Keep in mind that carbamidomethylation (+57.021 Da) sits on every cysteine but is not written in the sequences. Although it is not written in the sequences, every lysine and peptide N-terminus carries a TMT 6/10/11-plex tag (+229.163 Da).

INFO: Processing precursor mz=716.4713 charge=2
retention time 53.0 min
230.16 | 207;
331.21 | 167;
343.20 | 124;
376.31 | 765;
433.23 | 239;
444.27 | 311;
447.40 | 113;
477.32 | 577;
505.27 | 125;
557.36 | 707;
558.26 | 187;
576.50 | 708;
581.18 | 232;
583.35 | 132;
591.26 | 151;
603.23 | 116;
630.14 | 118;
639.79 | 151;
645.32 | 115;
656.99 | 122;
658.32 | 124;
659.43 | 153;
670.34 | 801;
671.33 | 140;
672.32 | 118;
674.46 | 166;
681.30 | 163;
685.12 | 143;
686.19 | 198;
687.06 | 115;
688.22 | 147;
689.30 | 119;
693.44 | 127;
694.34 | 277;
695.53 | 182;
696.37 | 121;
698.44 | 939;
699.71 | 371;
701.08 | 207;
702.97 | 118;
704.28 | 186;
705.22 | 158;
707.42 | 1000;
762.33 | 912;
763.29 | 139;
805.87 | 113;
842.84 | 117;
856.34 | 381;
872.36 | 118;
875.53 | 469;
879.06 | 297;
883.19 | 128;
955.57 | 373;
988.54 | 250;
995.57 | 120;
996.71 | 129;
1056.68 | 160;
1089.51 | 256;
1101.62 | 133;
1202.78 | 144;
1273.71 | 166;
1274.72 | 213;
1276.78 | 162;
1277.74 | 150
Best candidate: TLLLWVTK [secure, 99%]
Mods: only the fixed ones | Monoisotopic mass: 1430.9267 Da | Matched intensity: 50% | Bond coverage: 7 of 7 | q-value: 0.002 | Organism: Homo sapiens | Peptide ends: one end was not made by the enzyme | Order taken from the database: none
Peaks accounted for:
b1 331.21
y1 376.31
b2 444.27
y2 477.32
b3 557.36
b3 M+1 558.26
y3 576.50
b4 670.34
b4 M+1 671.33
prec-18^2 707.42
y4 762.33
y4 M+1 763.29
b5 856.34
y5 875.53
b6 955.57
y6 988.54
b7 1056.68
y7 1101.62

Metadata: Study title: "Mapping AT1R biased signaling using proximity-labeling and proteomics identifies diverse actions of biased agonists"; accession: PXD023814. Derived from Homo sapiens. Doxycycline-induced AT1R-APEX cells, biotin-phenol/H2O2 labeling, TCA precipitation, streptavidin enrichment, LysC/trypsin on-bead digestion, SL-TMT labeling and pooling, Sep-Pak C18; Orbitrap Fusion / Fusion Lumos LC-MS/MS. Digestion enzyme: trypsin. Ion dissociation was performed by CID. Fragment masses are of low resolution, good to about 0.5 m/z.